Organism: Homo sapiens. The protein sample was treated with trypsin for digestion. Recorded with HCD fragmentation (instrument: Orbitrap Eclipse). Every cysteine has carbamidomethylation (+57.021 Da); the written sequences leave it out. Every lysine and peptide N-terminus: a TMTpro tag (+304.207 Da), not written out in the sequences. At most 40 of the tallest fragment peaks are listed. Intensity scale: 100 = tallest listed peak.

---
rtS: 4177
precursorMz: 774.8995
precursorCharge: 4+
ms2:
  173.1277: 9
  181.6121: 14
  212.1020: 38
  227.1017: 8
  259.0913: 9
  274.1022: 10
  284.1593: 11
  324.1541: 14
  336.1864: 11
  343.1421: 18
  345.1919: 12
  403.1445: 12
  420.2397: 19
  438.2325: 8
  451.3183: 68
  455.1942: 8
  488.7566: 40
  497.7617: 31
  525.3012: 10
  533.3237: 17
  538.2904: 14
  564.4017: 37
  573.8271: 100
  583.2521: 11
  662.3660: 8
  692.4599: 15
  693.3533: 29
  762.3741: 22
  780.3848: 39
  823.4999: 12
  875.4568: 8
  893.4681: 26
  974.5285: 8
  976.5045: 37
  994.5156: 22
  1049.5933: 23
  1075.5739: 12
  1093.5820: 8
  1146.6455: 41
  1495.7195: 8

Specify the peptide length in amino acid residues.
Number of residues: 22.

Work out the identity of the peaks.
- 451.3183: y1 +K
- 564.4017: y2 +L
- 692.4599: y3 +Q
- 823.4999: y4 +M
- 1049.5933: y6 +PE
- 525.3012: y6²⁺
- 1146.6455: y7 +P
- 573.8271: y7²⁺
- 420.2397: b1 +D
- 533.3237: b2 +L
- 693.3533: b3 +C
- 780.3848: b4 +S
- 893.4681: b5 +I
- 994.5156: b6 +T
- 1093.5820: b7 +V
- 1495.7195: b11
- 762.3741: b4-H2O
- 875.4568: b5-H2O
- 976.5045: b6-H2O
- 1075.5739: b7-H2O
- 212.1020: int(PN)
- 227.1017: int(PE)
- 259.0913: int(EE)
- 274.1022: int(SGE)
- 324.1541: int(PPE)
- 343.1421: int(PNM)
- 403.1445: int(SGEE)
- 455.1942: int(MPPE)
- 583.2521: int(PPEMQ)

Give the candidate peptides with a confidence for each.
DLCSITVSGEEIPNMPPEMQLK - confident, 99%

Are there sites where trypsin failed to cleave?
It has none.

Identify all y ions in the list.
y1, y2, y3, y4, y6 and y7.

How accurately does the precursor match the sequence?
Compared with the calculated m/z (774.9032), the error amounts to -4.8 ppm.

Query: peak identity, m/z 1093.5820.
m/z 1093.5820 corresponds to b7, i.e. the first 7 residues (DLCSITV), charge 1+.